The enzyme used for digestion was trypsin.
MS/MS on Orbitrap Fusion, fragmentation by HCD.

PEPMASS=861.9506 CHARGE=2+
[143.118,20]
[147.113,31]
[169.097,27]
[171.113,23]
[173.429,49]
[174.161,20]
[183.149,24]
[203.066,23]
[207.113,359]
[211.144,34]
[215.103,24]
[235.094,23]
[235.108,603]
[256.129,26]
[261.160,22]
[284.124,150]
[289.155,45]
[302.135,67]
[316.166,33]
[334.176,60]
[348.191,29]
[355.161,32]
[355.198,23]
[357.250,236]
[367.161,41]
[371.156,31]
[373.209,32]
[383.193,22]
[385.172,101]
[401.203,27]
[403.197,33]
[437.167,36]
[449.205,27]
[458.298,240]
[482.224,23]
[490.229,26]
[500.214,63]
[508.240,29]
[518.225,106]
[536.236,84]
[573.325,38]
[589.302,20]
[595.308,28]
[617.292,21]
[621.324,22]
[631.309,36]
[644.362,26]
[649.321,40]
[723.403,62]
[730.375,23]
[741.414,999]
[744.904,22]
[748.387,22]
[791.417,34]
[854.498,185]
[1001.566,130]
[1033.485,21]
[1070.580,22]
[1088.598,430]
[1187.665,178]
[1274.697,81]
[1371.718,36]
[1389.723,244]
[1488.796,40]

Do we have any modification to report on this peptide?
Yes. Modification list: deamidation on N4.

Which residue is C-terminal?
K, lysine.

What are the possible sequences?
YAVN[Deamidated]SVSFIPADTPLK
P(correct): 99%

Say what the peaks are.
143.118 → int AV-CO
147.113 → y1
169.097 → int PA
171.113 → int AV
183.149 → int IP-CO
203.066 → int N[Deamidated]S
207.113 → a2
211.144 → int IP
215.103 → int VN[Deamidated]
235.108 → b2
261.160 → int FI
284.124 → int PAD
302.135 → int VN[Deamidated]S
316.166 → b3-H2O
334.176 → b3
348.191 → int SFI
357.250 → y3
385.172 → int PADT
401.203 → int VN[Deamidated]SV
449.205 → b4
458.298 → y4
482.224 → int PADTP
508.240 → a5
518.225 → b5-H2O
536.236 → b5
573.325 → y5
595.308 → int PADTPL
617.292 → b6-H2O
644.362 → y6
723.403 → y7-H2O
741.414 → y7
744.904 → y14²⁺
854.498 → y8
1001.566 → y9
1070.580 → y10-H2O
1088.598 → y10
1187.665 → y11
1274.697 → y12
1371.718 → y13-H2O
1389.723 → y13
1488.796 → y14

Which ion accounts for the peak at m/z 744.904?
m/z 744.904 is due to y14²⁺, that is, the last 14 residues (VNSVSFIPADTPLK), charge 2+.

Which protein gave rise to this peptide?
Uncharacterized protein (BVRB_008230, A0A0J8B2U8, Beta vulgaris), residues 362 to 377 (other genes whose proteins hold it: 1).

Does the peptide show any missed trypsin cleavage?
None were missed.